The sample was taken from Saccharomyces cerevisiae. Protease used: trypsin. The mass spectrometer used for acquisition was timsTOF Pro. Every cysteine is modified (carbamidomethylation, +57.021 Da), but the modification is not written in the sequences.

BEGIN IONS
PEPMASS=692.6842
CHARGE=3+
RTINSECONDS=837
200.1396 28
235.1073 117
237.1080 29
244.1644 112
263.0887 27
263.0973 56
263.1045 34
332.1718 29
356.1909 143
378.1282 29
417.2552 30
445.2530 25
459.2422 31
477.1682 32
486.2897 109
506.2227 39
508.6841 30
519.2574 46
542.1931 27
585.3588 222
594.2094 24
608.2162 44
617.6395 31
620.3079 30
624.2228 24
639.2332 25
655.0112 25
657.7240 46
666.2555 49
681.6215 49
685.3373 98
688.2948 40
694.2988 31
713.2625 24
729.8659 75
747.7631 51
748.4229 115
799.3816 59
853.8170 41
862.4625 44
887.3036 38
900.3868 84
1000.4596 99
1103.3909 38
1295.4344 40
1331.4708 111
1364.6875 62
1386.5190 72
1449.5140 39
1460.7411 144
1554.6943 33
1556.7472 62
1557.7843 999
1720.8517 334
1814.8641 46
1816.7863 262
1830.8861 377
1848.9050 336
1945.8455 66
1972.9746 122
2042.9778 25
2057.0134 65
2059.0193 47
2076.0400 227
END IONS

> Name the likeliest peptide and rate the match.
NIQYPPHIISNNPEHFR
Probability: 99%

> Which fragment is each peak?
1557.7843: y13
1830.8861: y15-H2O
1848.9050: y15
1720.8517: y14
2076.0400: precursor
1460.7411: y12
356.1909: b3
1000.4596: y8
685.3373: y5
799.3816: y6
519.2574: b4
459.2422: y3
332.1718: int. PPH
200.1396: a2
445.2530: int. PPHI
Further peaks fit a co-eluting peptide: DFDENHEESNNYVEIPK [z=3] - y2 244.1644, b3 378.1282, y4 486.2897, y5 585.3588, y6 748.4229, y7 862.4625, b9 1103.3909, b11 1331.4708, y15 1816.7863